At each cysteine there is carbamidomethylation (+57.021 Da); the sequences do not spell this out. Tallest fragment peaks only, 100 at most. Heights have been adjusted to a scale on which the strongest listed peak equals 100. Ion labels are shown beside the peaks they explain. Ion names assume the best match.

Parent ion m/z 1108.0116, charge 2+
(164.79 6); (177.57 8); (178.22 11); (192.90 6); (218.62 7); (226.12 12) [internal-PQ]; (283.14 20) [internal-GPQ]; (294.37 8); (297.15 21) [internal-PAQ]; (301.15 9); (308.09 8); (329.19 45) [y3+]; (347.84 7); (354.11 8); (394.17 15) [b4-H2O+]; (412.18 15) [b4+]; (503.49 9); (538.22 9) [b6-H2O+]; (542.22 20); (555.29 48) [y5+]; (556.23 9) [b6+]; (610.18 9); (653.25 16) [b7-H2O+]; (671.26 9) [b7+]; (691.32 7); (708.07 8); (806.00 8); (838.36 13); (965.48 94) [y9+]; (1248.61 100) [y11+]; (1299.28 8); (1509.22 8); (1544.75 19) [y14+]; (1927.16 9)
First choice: [Acetyl]-SGPQGSDPAQPWPGQQPEPGR, 90%
Modifications: acetylation on the N-terminus
Calculated monoisotopic mass: 2214.0090 Da
Mass error: -0.2 ppm
Explained intensity: 71%
Bonds covered: 7 of 20
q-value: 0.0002
Stretches of unproven order: S1-Q4, G5-S6, P8-Q10, P11-W12, P13-Q16, P17-E18, P19-R21

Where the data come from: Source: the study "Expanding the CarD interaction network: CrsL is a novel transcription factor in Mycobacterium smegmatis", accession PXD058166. Source species: Mycolicibacterium smegmatis. Conditions of this sample: material: cells; genotype: wild type (untagged); time: stationary phase (24 h); medium: Middlebrook 7H9 with 0.2% glycerol and 0.05% Tween 80; extract: anti-FLAG immunoprecipitation eluate. Digest: trypsin. Peptides were fragmented with HCD and the spectra were recorded on Orbitrap Fusion Lumos.